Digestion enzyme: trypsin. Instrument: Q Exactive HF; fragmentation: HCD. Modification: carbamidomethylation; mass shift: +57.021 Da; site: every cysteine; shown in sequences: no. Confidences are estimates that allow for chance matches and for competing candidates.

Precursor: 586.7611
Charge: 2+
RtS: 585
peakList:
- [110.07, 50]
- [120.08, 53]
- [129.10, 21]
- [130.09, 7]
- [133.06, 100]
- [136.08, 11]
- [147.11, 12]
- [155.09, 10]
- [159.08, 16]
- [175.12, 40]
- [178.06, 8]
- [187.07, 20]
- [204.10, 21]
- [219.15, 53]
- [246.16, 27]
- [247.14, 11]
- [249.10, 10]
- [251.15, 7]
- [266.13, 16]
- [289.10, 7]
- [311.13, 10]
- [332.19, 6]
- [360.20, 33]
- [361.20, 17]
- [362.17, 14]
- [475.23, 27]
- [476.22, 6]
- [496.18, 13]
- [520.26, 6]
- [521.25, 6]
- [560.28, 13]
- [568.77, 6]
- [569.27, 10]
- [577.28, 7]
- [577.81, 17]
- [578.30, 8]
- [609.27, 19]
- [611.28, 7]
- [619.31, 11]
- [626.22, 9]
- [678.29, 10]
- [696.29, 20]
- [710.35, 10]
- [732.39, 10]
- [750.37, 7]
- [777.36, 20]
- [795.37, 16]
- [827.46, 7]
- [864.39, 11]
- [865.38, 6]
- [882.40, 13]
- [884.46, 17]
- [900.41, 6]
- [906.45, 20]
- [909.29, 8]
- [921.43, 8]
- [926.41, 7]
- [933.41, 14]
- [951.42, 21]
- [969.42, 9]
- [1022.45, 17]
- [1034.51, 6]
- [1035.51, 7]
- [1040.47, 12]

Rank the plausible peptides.
DADGHLSVSSAN
Estimated probability: 0.99

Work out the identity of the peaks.
y1: 133.06
immonium H: 110.07
b10-H2O: 951.42
y2: 204.10
b7: 696.29
b8-H2O: 777.36
b2: 187.07
b6: 609.27
b11-H2O: 1022.45
a2: 159.08
b8: 795.37
b5: 496.18
b9: 882.40
b11: 1040.47
b9-H2O: 864.39
b7-H2O: 678.29
b10: 969.42